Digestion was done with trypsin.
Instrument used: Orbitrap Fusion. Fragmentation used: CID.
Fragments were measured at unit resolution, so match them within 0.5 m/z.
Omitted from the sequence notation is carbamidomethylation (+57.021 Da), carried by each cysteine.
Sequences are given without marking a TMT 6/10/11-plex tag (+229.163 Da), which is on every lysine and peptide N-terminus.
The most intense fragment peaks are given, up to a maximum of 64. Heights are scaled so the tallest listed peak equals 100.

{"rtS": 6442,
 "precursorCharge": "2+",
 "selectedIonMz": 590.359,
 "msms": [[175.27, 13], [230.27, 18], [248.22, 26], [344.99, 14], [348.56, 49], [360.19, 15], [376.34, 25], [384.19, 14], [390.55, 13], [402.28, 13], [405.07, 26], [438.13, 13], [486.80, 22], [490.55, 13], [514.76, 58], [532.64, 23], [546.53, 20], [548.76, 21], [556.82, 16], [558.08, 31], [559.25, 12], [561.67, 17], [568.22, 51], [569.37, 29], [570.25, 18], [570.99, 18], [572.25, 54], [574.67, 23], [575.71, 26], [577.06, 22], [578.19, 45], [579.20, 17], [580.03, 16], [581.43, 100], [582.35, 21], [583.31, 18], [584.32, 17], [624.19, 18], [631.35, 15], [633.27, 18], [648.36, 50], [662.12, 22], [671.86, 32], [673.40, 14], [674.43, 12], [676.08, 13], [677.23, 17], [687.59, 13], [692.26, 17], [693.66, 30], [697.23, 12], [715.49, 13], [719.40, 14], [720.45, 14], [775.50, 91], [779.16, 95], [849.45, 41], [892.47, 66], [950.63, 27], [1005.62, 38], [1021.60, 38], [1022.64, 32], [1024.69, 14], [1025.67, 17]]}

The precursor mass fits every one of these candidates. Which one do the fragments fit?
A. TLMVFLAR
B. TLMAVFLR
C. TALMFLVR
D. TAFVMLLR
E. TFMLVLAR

(D)

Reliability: confident
Annotation:
mz,ion
581.43,precursor-H2O++
892.47,b6
648.36,b4
849.45,y7
1005.62,b7
631.35,y5
384.19,b2-H2O or y3-NH3
402.28,b2